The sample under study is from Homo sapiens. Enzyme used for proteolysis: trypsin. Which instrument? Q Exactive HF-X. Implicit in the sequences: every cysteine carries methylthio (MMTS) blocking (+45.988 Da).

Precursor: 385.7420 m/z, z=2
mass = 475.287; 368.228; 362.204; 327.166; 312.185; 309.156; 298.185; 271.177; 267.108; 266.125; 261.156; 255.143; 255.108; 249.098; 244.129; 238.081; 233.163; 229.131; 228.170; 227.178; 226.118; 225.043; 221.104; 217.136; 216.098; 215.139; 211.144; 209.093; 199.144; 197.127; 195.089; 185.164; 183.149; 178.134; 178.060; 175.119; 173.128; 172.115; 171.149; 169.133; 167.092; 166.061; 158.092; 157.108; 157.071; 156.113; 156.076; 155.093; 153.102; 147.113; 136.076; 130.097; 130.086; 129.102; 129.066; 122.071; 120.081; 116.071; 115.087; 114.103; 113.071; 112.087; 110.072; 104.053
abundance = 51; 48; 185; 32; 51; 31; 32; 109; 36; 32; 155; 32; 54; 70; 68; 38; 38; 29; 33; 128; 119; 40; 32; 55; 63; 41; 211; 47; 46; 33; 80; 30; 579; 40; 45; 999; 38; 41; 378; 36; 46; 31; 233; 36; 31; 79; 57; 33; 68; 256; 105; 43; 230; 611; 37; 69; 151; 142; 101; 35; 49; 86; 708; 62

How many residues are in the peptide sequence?
7 amino acid residues.

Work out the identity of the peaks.
y_1-H2O at 129.102, y_1-NH3 at 130.086, y_1 at 147.113, a_2 at 171.149, b_2 at 199.144, y_2-NH3 at 244.129, y_2 at 261.156, y_3 at 362.204, y_4 at 475.287

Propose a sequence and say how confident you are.
1. VVPITNK (prob. 95%)

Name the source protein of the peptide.
BTB/POZ domain-containing protein KCTD3 (KCTD3, Q9Y597), residues 504 to 510.

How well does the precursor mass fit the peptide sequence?
Expected m/z 385.7422; deviation -0.4 ppm.

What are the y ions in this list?
y1, y2, y3 and y4.